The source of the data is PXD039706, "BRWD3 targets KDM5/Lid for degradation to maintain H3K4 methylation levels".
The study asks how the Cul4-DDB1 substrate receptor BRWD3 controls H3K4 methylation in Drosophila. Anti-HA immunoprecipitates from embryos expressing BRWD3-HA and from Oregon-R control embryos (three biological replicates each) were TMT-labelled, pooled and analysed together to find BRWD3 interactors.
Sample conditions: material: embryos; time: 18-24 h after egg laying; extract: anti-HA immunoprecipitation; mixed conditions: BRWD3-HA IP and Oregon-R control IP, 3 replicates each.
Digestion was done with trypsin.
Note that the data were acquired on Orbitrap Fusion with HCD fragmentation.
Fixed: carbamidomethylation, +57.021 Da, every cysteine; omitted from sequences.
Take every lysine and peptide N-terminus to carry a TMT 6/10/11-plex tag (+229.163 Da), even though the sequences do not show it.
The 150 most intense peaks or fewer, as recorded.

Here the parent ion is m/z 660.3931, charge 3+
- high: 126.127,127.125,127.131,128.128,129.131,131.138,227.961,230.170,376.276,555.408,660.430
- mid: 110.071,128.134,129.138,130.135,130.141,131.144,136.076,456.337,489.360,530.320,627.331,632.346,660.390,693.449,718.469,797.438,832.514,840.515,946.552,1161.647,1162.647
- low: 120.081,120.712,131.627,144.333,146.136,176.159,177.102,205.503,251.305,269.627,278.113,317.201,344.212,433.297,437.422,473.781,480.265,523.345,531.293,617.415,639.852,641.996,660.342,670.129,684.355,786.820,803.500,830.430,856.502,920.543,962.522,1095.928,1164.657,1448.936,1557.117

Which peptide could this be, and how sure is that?
LIVYNNLAMTQIK
Est. probability: 0.90
Competing matches: nothing close

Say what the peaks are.
126.13 → reporter ion
127.13 → reporter ion
127.13 → reporter ion
128.13 → reporter ion
128.13 → reporter ion
129.13 → reporter ion
129.14 → reporter ion
130.14 → reporter ion
130.14 → reporter ion
131.14 → reporter ion
131.14 → reporter ion
136.08 → imm. Y
230.17 → intact tag
376.28 → y1
456.34 → b2
489.36 → y2
555.41 → b3
617.42 → y3
718.47 → b4
832.51 → b5
920.54 → y6
946.55 → b6

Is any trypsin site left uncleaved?
Zero missed sites.

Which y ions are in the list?
y1, y2, y3 and y6.

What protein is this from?
peptidylprolyl isomerase (zda, Q7K3D4), residues 253 to 265.